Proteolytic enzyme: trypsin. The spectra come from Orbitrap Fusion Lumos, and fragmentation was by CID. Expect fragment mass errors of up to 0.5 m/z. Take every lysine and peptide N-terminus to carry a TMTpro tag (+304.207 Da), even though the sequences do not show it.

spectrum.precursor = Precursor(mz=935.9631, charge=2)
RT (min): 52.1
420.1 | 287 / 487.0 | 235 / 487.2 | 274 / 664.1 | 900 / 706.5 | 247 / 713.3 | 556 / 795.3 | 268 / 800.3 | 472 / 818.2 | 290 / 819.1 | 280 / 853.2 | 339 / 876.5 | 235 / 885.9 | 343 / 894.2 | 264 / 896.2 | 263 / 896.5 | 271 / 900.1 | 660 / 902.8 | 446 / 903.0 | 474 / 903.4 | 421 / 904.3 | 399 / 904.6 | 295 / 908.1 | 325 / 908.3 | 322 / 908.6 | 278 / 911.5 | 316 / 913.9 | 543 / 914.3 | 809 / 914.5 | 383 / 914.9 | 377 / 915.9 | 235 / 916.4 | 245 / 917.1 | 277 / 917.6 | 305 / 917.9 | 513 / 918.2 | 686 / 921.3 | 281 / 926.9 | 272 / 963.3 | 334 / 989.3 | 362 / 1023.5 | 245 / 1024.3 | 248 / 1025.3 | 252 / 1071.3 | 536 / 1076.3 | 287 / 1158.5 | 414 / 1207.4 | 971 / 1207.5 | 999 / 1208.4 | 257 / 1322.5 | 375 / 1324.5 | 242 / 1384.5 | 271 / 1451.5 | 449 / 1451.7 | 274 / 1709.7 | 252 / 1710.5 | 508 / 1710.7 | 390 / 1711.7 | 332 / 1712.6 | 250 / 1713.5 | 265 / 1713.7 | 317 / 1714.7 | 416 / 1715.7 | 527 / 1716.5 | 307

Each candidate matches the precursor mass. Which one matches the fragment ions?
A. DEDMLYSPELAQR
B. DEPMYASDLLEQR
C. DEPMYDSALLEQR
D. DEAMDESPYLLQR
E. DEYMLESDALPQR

A (DEDMLYSPELAQR). Compare the matched b and y ions: 15 for A, 3 for B, 3 for C, 4 for D and 4 for E.

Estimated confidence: very strong, 99%
Interpreted peaks: 420.1 is b1 | 487.2 is y4 | 664.1 is b3 | 713.3 is y6 | 795.3 is b4 | 800.3 is y7 | 908.1 is b5 | 926.9 is p-H2O^2+ | 963.3 is y8 | 1071.3 is b6 | 1076.3 is y9 | 1158.5 is b7 | 1207.5 is y10 | 1208.4 is y10 13C | 1322.5 is y11 | 1384.5 is b9 | 1451.5 is y12